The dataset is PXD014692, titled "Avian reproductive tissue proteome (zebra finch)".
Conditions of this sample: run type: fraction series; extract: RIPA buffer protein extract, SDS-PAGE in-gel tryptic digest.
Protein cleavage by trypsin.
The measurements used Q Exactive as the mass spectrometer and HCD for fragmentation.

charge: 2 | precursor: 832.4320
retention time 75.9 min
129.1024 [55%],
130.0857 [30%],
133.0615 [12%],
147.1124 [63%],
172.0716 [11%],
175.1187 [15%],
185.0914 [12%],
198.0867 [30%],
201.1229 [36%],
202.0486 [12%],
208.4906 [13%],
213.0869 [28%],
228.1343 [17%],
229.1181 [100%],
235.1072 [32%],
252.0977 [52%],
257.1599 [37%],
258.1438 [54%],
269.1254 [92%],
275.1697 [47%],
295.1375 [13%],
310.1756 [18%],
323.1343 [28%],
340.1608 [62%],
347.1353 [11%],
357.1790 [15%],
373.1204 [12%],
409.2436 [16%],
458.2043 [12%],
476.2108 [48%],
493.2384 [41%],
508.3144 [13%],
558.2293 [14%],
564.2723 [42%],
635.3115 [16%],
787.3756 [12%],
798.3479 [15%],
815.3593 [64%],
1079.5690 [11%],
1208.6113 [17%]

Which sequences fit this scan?
- VEVQETEQNVVVYK (almost certain, 99%)

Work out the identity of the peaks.
129.10 is y1-H2O | 130.09 is y1-NH3 | 147.11 is y1 | 201.12 is a2 | 229.12 is b2 | 310.18 is y2 | 357.18 is internal-EVQ | 409.24 is y3 | 508.31 is y4 | 798.35 is b7-NH3 | 1079.57 is y9 | 1208.61 is y10